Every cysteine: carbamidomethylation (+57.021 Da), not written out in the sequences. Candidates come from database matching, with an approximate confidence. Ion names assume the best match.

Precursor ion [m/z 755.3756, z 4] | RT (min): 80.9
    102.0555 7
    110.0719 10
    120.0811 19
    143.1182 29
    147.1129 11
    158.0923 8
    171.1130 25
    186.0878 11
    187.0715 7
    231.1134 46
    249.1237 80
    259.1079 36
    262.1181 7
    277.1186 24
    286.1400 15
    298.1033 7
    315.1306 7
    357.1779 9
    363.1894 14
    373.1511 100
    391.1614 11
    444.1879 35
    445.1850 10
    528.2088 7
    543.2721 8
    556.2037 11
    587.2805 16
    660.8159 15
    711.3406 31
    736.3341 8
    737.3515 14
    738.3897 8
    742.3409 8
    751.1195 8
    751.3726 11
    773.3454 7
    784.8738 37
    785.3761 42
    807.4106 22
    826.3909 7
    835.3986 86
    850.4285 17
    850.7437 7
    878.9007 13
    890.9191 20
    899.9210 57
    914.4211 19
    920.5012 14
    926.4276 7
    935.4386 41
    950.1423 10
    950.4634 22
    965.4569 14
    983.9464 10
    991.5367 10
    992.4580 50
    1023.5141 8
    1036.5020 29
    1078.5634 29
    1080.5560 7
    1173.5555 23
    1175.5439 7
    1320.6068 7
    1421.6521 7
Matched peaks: no assignments
Best candidate: not identified
Observed mass: 3017.473 Da

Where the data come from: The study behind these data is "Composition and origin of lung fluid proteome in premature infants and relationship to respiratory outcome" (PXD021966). Species: Homo sapiens. Recorded for this sample: material: tracheal aspirate; clinical group: intubated premature infant with lung injury. The proteins were cleaved with trypsin. Instrument = Q Exactive; fragmentation = HCD.